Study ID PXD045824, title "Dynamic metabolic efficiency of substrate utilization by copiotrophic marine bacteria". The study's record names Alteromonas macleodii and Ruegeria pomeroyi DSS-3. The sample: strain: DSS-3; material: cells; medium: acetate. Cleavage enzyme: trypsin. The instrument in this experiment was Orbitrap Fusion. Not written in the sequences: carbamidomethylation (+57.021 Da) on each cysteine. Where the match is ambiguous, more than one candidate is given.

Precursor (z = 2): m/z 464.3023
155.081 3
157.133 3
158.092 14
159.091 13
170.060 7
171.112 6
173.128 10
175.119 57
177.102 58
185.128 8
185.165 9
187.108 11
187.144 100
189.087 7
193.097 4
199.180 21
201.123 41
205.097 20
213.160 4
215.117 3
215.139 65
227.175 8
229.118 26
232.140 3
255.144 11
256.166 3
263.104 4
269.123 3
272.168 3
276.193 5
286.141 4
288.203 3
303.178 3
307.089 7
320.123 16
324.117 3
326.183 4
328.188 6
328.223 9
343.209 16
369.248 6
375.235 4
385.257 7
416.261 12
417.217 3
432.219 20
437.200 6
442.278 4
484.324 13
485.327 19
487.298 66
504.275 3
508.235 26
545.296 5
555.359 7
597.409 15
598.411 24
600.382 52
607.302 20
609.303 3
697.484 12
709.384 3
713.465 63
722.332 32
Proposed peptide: TLLIAALGR
Confidence: 99%
Mods: none
Theoretical neutral mass: 926.5913 Da
Precursor error: -1.4 ppm
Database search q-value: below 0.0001
Taxon: Ruegeria pomeroyi
Annotation: 175.119 y1 | 232.140 y2 | 416.261 y4 | 487.298 y5 | 600.382 y6 | 713.465 y7 | 215.139 b2 | 328.223 b3 | 158.092 y1-NH3 | 215.117 y2-NH3 | 187.144 a2 | 157.133 internal IA-CO | 171.112 internal LG | 185.128 internal IA | 199.180 internal LL-CO | 227.175 internal LL | 256.166 internal IAA | 369.248 internal LIAA
Likely interfering peptide: DLVIVLPR [z=2] - 229.118 b2 | 328.188 b3 | 385.257 y3 | 484.324 y4 | 597.409 y5